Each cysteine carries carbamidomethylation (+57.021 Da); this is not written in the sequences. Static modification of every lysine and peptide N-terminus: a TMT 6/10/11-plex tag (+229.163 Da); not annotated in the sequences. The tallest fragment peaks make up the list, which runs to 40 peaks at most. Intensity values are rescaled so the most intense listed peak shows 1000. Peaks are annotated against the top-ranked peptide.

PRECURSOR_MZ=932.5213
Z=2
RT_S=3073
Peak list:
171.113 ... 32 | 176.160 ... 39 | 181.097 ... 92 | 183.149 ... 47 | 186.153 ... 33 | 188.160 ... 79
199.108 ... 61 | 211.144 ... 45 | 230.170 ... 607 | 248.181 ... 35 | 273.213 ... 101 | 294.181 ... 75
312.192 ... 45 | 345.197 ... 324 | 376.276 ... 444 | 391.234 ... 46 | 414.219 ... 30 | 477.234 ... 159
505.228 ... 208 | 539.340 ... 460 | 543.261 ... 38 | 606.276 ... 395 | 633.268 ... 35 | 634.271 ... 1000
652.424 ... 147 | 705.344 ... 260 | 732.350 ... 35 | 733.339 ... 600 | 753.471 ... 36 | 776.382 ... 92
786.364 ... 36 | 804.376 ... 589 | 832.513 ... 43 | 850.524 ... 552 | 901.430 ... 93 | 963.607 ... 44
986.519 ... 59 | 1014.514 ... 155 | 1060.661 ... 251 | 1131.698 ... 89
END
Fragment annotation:
* 376.276 = y1 +K
* 539.340 = y2 +Y
* 652.424 = y3 +I
* 753.471 = y4 +T
* 850.524 = y5 +P
* 963.607 = y6 +L
* 1060.661 = y7 +P
* 1131.698 = y8 +A
* 345.197 = b1 +D
* 505.228 = b2 +C
* 634.271 = b3 +E
* 733.339 = b4 +V
* 804.376 = b5 +A
* 901.430 = b6 +P
* 1014.514 = b7 +L
* 832.513 = y5-H2O
* 786.364 = b5-H2O
* 477.234 = a2
* 606.276 = a3
* 705.344 = a4
* 776.382 = a5
* 986.519 = a7
* 171.113 = VA internal
* 181.097 = PT-H2O internal
* 183.149 = PL-CO internal
* 199.108 = PT internal
* 211.144 = PL internal
* 294.181 = LPT-H2O internal
* 312.192 = LPT internal
* 230.170 = cleaved tag
Peptide matches:
- DCEVAPLPTIYK (prob. 0.99)
PTMs: only the fixed ones
Chemical formula: C79[13C]8H140N16[15N]2O24S
Monoisotopic mass: 1863.0218 Da
Share of listed intensity explained: 94%
Cleavages seen: 11 of 11
Species: Mus musculus

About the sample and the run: Sample from Mus musculus. Conditions of this sample: strain: C57BL/6 background; material: tibialis anterior muscle; health: mixed: healthy and Duchenne muscular dystrophy models; time: 16 weeks of age; multiplexed genotypes: wild type, mdx, mdx52 (3 mice each); fraction: IEF fraction 35. The protease here was trypsin. MS instrument: Q Exactive | fragmentation: HCD.